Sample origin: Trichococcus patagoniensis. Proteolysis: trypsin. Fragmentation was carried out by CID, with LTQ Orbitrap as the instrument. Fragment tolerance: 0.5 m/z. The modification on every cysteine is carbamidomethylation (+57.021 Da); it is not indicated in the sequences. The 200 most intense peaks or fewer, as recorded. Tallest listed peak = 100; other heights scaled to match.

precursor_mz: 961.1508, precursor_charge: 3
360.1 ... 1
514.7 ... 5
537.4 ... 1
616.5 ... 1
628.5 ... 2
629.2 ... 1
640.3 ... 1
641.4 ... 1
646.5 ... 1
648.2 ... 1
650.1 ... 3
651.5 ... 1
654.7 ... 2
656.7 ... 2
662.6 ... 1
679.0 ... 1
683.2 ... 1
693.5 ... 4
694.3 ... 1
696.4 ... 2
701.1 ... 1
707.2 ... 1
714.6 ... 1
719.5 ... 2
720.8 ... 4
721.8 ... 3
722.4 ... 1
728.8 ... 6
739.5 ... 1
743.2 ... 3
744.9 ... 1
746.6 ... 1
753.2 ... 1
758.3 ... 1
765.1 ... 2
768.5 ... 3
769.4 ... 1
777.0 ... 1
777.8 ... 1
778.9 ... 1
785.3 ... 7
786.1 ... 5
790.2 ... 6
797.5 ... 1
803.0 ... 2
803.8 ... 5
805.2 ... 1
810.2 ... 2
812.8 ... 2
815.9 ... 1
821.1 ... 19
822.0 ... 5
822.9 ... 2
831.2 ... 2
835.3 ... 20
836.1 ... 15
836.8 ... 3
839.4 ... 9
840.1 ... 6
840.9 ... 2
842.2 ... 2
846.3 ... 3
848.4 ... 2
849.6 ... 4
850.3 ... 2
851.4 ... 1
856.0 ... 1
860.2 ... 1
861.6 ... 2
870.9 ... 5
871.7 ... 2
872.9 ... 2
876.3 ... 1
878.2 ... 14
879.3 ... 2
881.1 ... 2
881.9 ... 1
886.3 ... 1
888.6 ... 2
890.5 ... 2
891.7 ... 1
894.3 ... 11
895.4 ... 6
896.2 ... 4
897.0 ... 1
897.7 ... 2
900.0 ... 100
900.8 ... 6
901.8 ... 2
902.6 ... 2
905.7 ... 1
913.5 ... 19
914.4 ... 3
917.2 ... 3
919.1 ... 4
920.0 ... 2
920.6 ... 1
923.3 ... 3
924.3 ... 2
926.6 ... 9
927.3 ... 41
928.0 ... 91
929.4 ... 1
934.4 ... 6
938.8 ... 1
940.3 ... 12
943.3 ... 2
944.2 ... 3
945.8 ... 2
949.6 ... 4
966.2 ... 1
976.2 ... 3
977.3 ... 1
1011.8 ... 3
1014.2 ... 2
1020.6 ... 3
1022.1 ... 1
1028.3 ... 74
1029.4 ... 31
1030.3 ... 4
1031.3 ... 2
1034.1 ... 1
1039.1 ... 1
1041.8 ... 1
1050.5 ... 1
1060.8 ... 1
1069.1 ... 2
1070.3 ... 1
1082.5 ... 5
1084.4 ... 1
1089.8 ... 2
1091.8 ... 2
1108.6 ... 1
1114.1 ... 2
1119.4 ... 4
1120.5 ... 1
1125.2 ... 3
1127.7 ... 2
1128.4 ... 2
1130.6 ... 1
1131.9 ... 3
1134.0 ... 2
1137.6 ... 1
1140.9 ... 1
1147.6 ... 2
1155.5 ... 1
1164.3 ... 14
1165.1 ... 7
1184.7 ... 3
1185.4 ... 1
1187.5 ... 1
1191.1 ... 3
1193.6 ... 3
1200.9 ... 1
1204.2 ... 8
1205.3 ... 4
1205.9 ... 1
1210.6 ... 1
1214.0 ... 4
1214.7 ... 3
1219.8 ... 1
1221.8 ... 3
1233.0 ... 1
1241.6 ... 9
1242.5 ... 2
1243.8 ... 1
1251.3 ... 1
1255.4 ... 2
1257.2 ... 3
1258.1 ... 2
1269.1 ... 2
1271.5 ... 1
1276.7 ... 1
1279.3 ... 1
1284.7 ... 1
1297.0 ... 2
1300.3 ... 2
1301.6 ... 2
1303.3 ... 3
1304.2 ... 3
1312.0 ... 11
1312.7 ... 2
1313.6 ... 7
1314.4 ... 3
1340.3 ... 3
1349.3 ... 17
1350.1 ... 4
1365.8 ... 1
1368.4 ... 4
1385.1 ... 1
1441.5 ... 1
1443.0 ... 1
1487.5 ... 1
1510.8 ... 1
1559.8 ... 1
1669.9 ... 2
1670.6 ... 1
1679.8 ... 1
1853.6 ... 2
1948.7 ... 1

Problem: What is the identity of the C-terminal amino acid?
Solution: It is lysine (K).

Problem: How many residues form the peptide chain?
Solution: The peptide is 27 residues long.

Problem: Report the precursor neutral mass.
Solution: Using (m/z − 1.00728) × 3, the mass is 2880.431 Da.

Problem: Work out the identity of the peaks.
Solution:
1028.3  y9
514.7  y9++
1241.6  y12
839.4  y16++
1082.5  y20++
1164.3  y21++
1257.2  y23++
1349.3  y25++
900.0  y25+++
1204.2  b11
1303.3  b12
720.8  b13++
785.3  b14++
821.1  b15++
878.2  b17++
1853.6  b18
927.3  b18++
1312.0  b25++
1029.4  y9 13C
1205.3  b11 13C
1242.5  y12 13C
1304.2  b12 13C

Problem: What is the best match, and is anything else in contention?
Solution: IAPSSVYSM[Oxidation]HDVHEAGGVPAIMNELIK, near certain, 99%

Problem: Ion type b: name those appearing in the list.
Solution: b11, b12, b13, b14, b15, b17, b18 and b25.